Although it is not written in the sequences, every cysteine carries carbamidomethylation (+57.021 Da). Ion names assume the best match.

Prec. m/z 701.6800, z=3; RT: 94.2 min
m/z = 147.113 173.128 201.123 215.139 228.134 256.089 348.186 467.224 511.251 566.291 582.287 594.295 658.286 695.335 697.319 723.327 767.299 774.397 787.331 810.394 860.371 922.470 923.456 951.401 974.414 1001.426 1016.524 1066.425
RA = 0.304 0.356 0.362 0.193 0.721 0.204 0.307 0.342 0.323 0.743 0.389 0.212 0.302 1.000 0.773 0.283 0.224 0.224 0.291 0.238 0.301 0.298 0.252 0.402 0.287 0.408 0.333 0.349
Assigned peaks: 147.11 -> y1, 582.29 -> y5, 695.34 -> b13-NH3++, 697.32 -> y6, 774.40 -> b8, 860.37 -> y7, 974.41 -> y8, 1016.52 -> b10
Proposed sequence: SKPTVSSSIELNYDFNSSK
Confidence: 90%
Chemical formula: C91H143N23O34
Calculated monoisotopic mass: 2102.0168 Da
Explained intensity: 35%
Bond coverage: 7 of 18
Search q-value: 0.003
Observed mass: 2102.018 Da

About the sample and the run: Cleaved with trypsin. Tandem mass spectra were obtained on Q Exactive Plus.